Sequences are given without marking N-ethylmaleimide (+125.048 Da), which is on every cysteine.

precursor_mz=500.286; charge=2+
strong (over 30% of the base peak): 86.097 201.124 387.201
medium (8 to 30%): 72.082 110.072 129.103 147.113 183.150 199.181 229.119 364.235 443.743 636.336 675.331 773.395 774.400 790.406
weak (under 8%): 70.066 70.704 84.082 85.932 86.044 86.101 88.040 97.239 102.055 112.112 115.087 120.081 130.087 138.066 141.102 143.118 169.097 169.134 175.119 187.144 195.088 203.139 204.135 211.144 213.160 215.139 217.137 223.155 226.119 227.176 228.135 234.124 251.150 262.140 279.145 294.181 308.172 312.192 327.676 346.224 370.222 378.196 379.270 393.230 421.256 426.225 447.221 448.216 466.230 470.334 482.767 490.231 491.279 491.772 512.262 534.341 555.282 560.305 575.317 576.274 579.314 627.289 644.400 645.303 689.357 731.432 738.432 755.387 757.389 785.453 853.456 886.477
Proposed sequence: ILHGLGFDK (0.99)
Modified residues: none
Chemical formula: C47H74N12O12
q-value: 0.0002
Peak annotations: imm(K-NH3) 84.082, imm(L/I) 86.097, imm(D) 88.040, imm(H) 110.072, imm(F) 120.081, y1-H2O+ 129.103, y1-NH3+ 130.087, y1+ 147.113, HG internal 195.088, a2+ 199.181, LH-CO internal 223.155, b2+ 227.176, GLG internal 228.135, LH internal 251.150, y2+ 262.140, LHG internal 308.172, b3-H2O+ 346.224, b3+ 364.235, y7-H2O++ 378.196, y7++ 387.201, b4+ 421.256, y8++ 443.743, y4-H2O+ 448.216, y4+ 466.230, prec-H2O++ 491.279, prec-NH3++ 491.772, b5+ 534.341, y5+ 579.314, y6+ 636.336, b7+ 738.432, y7-H2O+ 755.387, y7+ 773.395, b8+ 853.456, y8+ 886.477

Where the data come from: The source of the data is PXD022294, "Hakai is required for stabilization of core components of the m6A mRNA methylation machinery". Derived from Drosophila melanogaster. Experimental condition: strain: S2R+; material: cells; silac mix: Hakai knockdown (heavy) vs lacZ control knockdown (light), forward. The protease here was trypsin. The peptide ions were fragmented by HCD; the mass spectrometer was Q Exactive Plus.